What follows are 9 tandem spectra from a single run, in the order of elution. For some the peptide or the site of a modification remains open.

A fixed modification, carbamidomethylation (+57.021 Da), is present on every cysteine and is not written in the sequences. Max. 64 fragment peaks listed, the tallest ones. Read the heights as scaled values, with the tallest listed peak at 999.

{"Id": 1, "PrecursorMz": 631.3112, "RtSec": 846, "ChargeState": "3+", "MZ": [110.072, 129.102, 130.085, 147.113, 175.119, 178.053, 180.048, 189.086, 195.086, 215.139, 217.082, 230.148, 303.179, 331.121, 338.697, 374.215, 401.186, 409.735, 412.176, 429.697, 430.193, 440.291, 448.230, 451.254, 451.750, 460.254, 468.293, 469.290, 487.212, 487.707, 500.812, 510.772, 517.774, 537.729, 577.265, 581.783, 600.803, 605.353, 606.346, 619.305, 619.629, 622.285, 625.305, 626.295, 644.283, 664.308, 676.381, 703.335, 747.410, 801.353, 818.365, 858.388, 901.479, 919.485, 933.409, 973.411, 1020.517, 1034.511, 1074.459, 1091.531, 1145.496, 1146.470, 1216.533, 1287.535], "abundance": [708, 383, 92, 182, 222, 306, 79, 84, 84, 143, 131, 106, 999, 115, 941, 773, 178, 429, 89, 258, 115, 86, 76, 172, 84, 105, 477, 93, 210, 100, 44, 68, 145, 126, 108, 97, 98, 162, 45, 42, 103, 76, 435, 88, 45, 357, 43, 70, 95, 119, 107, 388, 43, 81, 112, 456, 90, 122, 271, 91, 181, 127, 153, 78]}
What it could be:
#1 RTPIHAAATN[Deamidated]GHSECLR [0.99]
Molecular formula: C77H126N28O26S
Peak labels: 175.119: y1, 448.230: y3, 577.265: y4, 664.308: y5, 801.353: y6, 401.186: y6^2, 858.388: y7, 429.697: y7^2, 973.411: y8, 487.212: y8^2, 1074.459: y9, 537.729: y9^2, 1145.496: y10, 1216.533: y11, 644.283: y12^2, 468.293: b4, 605.353: b5, 303.179: b5^2, 676.381: b6, 338.697: b6^2, 374.215: b7^2, 409.735: b8^2, 460.254: b9^2, 517.774: b10^2, 451.254: b9-18^2, 451.750: b9-17^2, 625.305: precursor-18^3, 189.086: internal TN[Deamidated]-28, 195.086: internal GH, 217.082: internal TN[Deamidated], 110.072: imm. H

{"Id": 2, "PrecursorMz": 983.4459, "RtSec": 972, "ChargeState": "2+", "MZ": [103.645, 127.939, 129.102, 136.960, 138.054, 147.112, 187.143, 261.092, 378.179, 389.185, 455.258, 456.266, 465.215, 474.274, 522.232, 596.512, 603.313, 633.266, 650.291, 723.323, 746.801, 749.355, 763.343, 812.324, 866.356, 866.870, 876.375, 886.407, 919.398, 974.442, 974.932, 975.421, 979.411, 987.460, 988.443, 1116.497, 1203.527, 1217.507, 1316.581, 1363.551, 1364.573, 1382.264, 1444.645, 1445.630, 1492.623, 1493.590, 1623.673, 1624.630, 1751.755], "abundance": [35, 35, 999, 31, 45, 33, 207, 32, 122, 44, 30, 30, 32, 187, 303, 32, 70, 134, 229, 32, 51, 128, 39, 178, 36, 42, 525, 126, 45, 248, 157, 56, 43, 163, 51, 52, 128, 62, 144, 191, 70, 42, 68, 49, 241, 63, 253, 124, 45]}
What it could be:
#1 TLKMECSETHVQGSCAK [0.99]
Molecular formula: C78H132N24O29S3
Peak labels: 147.112: y1, 378.179: y3, 465.215: y4, 522.232: y5, 650.291: y6, 749.355: y7, 886.407: y8, 987.460: y9, 1116.497: y10, 1203.527: y11, 1363.551: y12, 1492.623: y13, 746.801: y13^2, 1623.673: y14, 812.324: y14^2, 1751.755: y15, 876.375: y15^2, 474.274: b4, 603.313: b5, 763.343: b6, 979.411: b8, 1217.507: b10, 1316.581: b11, 1444.645: b12, 129.102: y1-18, 633.266: y6-17, 456.266: b4-18, 866.356: b15-17^2, 187.143: a2, 974.442: precursor-18^2, 974.932: precursor-17^2, 389.185: internal KME

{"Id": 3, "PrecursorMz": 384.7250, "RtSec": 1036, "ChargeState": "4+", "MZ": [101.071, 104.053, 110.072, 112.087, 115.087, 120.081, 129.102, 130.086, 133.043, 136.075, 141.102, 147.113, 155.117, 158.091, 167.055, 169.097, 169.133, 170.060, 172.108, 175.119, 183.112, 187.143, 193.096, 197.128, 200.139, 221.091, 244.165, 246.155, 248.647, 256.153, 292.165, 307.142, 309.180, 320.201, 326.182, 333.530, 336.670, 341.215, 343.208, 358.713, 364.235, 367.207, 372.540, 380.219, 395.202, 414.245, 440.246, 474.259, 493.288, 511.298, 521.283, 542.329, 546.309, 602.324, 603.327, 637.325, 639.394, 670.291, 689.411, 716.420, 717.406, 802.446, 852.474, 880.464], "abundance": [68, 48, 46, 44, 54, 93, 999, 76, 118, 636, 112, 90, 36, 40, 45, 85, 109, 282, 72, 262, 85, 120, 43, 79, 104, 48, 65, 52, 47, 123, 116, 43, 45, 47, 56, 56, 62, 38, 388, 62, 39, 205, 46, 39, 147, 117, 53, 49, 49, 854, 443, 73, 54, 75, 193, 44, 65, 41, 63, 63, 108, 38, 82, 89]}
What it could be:
#1 QVRPGPVYKPAPAR [0.99]
Molecular formula: C70H114N22O17
Peak labels: 175.119: y1, 246.155: y2, 343.208: y3, 172.108: y3^2, 414.245: y4, 511.298: y5, 256.153: y5^2, 639.394: y6, 320.201: y6^2, 333.530: y9^3, 158.091: y1-17, 326.182: y3-17, 367.207: b3-17, 521.283: b5-17, 309.180: b6-18^2, 716.420: b7-18, 717.406: b7-17, 358.713: b7-18^2, 880.464: b8-17, 440.246: b8-18^2, 101.071: a1, 200.139: a2, 380.219: precursor-18^4, 141.102: internal PA-28, 169.097: internal PA, 169.133: internal PV-28, 197.128: internal PV, 292.165: internal YK, 112.087: imm. R-17, 136.075: imm. Y

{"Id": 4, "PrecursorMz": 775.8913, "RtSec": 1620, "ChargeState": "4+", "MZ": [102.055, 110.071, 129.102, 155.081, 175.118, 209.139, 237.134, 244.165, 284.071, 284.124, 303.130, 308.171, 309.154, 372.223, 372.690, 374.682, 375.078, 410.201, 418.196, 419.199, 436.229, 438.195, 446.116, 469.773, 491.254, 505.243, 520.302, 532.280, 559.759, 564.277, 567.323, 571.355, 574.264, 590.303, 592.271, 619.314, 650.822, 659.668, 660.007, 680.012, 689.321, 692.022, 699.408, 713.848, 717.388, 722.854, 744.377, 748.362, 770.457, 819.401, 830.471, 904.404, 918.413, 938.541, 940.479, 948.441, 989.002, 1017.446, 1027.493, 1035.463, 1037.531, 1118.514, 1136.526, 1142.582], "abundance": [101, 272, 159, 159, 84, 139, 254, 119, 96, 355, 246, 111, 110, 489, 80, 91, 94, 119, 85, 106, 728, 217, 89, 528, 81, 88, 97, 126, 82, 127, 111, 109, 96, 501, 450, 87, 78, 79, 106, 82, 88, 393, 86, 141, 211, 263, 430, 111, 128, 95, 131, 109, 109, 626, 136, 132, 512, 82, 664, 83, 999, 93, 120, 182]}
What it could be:
#1 HVAQPGPGPGEPPPAQQEAESTPAAQAKPGAK [0.90]
Molecular formula: C134H210N40O45
Peak labels: 372.223: y4, 571.355: y6, 699.408: y7, 770.457: y8, 938.541: y10, 469.773: y10^2, 520.302: y11^2, 940.479: y19^2, 989.002: y20^2, 659.668: y20^3, 1037.531: y21^2, 692.022: y21^3, 237.134: b2, 308.171: b3, 436.229: b4, 590.303: b6, 744.377: b8, 372.690: b8^2, 1027.493: b11, 129.102: y1-18, 419.199: b4-17, 505.243: b11-18^2, 650.822: b14-18^2, 209.139: a2, 155.081: internal PG, 284.124: internal PGE, 309.154: internal PGPG, 438.195: internal PGPGE, 567.323: internal PAAQAK, 619.314: internal PPPAQQ, 102.055: imm. E, 110.071: imm. H, 660.007: y20^3 M+1

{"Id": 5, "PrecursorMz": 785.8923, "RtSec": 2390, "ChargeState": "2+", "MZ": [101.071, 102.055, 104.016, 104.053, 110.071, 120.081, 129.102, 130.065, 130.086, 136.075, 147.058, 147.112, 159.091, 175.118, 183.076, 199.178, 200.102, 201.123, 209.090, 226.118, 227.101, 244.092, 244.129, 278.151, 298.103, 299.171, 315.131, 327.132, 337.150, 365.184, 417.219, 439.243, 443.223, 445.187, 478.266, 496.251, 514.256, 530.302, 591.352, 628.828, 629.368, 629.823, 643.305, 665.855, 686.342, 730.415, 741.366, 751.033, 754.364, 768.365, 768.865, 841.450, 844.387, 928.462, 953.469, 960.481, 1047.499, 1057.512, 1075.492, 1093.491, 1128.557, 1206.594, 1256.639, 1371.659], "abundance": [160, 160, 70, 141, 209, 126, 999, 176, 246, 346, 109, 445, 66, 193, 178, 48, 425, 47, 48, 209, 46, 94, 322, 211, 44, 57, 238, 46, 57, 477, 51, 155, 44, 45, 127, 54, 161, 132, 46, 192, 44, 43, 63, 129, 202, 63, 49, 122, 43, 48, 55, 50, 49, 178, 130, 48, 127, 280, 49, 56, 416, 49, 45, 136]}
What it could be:
#1 AQDKAESYSLISMK [0.99]
Molecular formula: C67H111N17O24S
Peak labels: 147.112: y1, 278.151: y2, 365.184: y3, 478.266: y4, 591.352: y5, 841.450: y7, 1057.512: y9, 1128.557: y10, 1256.639: y11, 628.828: y11^2, 1371.659: y12, 686.342: y12^2, 200.102: b2, 315.131: b3, 443.223: b4, 514.256: b5, 643.305: b6, 1206.594: b11, 129.102: y1-18, 130.086: y1-17, 741.366: y13-18^2, 183.076: b2-17, 298.103: b3-17, 496.251: b5-18, 1075.492: b10-18, 201.123: internal SL, 244.092: internal QD, 244.129: internal DK, 101.071: imm. Q, 102.055: imm. E, 104.053: imm. M, 136.075: imm. Y

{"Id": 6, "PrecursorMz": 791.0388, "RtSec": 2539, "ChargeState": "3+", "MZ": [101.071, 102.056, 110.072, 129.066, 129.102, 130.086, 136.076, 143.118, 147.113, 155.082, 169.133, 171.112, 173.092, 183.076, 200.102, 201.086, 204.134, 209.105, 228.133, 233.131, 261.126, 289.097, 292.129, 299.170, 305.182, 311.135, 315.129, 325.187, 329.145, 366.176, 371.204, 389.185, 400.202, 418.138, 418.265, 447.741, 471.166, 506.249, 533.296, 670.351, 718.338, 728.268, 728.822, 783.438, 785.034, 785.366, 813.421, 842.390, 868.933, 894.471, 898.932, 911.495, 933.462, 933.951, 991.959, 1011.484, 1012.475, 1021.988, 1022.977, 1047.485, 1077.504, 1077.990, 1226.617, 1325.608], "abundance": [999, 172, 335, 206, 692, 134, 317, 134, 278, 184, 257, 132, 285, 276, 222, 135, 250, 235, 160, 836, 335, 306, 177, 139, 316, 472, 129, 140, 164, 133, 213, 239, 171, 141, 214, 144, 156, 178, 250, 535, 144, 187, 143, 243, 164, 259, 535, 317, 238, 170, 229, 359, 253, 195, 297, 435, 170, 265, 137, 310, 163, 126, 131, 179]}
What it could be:
#1 M[Oxidation]LQGELGGIMGQEPENKGDHSK [0.90]
Molecular formula: C97H159N29O36S2
Peak labels: 147.113: y1, 371.204: y3, 1011.484: y9, 506.249: y9^2, 1325.608: y12, 728.822: y13^2, 785.366: y14^2, 842.390: y16^2, 898.932: y17^2, 991.959: y19^2, 261.126: b2, 389.185: b3, 129.102: y1-18, 130.086: y1-17, 1047.485: y20-17^2, 325.187: b3-64, 233.131: a2, 785.034: precursor-18^3, 228.133: internal LGG, 299.170: internal LQG, 315.129: internal QGE, 101.071: imm. Q, 102.056: imm. E, 110.072: imm. H

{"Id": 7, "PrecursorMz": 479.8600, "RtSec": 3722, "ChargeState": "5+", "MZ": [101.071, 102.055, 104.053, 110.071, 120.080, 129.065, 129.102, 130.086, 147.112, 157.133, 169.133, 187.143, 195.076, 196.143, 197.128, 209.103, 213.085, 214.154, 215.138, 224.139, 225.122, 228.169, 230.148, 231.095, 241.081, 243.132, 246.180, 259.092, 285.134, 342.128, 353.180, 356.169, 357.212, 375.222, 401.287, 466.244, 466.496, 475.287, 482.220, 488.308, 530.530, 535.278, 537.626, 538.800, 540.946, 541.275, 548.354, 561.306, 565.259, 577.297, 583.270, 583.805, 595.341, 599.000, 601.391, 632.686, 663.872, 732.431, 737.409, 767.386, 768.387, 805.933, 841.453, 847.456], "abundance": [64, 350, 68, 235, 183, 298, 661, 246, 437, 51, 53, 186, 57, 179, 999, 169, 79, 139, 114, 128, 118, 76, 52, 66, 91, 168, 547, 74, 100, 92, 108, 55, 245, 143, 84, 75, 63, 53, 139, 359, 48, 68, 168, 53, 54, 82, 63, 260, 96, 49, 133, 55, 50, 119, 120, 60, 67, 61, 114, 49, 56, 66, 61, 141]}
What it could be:
#1 QIEETLAHFHLTKDMLLEVK [0.99]
Molecular formula: C108H175N27O32S
Peak labels: 147.112: y1, 246.180: y2, 375.222: y3, 488.308: y4, 601.391: y5, 732.431: y6, 847.456: y7, 538.800: y9^2, 595.341: y10^2, 663.872: y11^2, 737.409: y12^2, 805.933: y13^2, 537.626: y13^3, 841.453: y14^2, 561.306: y14^3, 599.000: y15^3, 632.686: y16^3, 129.102: y1-18, 130.086: y1-17, 228.169: y2-18, 357.212: y3-18, 224.139: b2-18, 225.122: b2-17, 353.180: b3-18, 482.220: b4-18, 583.270: b5-18, 767.386: b7-18, 101.071: a1, 214.154: a2, 187.143: internal TL-28, 197.128: internal TL-18, 209.103: internal AH, 213.085: internal ET-18, 215.138: internal TL, 230.148: internal TK, 231.095: internal ET, 241.081: internal EE-18, 243.132: internal IE, 259.092: internal EE, 285.134: internal HF, 356.169: internal AHF, 535.278: internal HFHL, 102.055: imm. E, 104.053: imm. M, 110.071: imm. H, 120.080: imm. F

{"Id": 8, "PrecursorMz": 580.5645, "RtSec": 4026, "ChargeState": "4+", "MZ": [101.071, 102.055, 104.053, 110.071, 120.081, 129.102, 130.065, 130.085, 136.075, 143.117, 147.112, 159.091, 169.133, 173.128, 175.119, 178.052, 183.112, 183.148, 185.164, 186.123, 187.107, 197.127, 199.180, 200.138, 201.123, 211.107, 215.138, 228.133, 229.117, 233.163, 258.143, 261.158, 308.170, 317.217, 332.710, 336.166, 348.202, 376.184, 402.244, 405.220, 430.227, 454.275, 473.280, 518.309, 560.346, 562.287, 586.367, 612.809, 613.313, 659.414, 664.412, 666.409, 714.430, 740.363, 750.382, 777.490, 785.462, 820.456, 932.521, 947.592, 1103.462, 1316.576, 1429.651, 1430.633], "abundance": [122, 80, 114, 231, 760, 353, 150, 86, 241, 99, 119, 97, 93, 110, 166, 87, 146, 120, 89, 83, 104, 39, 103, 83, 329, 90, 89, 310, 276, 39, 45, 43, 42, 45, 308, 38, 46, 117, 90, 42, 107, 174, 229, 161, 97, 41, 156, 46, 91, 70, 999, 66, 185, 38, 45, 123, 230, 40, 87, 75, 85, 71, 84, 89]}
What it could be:
#1 LNVSYN[Deamidated]HIDDLSGLIPLHGIK [0.65]
#2 LN[Deamidated]VSYNHIDDLSGLIPLHGIK [0.20]
The peaks do not settle the modification site.
Peak labels for the first candidate: 147.112: y1, 317.217: y3, 454.275: y4, 664.412: y6, 332.710: y6^2, 777.490: y7, 947.592: y9, 228.133: b2, 1429.651: b13, 129.102: y1-18, 130.085: y1-17, 211.107: b2-17, 200.138: a2, 258.143: internal LSG, 308.170: internal LHG, 348.202: internal PLH, 405.220: internal PLHG, 518.309: internal PLHGI, 110.071: imm. H, 136.075: imm. Y

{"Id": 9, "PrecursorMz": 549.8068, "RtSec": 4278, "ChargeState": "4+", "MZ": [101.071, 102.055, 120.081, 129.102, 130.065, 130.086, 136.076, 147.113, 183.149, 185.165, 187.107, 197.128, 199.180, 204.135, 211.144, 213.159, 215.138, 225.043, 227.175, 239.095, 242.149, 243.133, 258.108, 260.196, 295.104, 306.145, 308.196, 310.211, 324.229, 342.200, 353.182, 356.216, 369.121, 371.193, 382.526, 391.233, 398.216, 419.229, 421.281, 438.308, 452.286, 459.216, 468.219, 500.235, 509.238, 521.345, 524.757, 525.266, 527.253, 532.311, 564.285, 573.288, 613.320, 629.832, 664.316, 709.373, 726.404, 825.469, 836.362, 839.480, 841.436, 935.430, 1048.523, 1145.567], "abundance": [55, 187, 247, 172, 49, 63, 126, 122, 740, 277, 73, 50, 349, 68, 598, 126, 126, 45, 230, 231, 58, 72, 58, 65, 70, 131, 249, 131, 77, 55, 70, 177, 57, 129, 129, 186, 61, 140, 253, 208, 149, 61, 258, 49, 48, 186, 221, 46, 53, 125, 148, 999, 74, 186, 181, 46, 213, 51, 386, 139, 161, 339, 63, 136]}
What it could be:
#1 LLELQELVLPLVGN[Deamidated]HEGHGK [0.99]
Molecular formula: C99H162N26O30
Peak labels: 147.113: y1, 204.135: y2, 398.216: y4, 527.253: y5, 664.316: y6, 836.362: y8, 935.430: y9, 468.219: y9^2, 1048.523: y10, 524.757: y10^2, 1145.567: y11, 573.288: y11^2, 382.526: y11^3, 629.832: y12^2, 227.175: b2, 356.216: b3, 726.404: b6, 839.480: b7, 129.102: y1-18, 130.086: y1-17, 187.107: y2-17, 509.238: y5-18, 459.216: y9-18^2, 564.285: y11-18^2, 709.373: b6-17, 199.180: a2, 183.149: internal LP-28, 185.165: internal LV-28, 211.144: internal LP, 213.159: internal LV, 215.138: internal LE-28, 242.149: internal LQ, 243.133: internal LE, 258.108: internal QE, 310.211: internal VLP, 324.229: internal LPL, 342.200: internal ELV, 353.182: internal ELQ-18, 371.193: internal ELQ, 500.235: internal ELQE, 101.071: imm. Q, 102.055: imm. E

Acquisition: The sample comes from Homo sapiens. Digest: trypsin. The peptide ions were fragmented by HCD.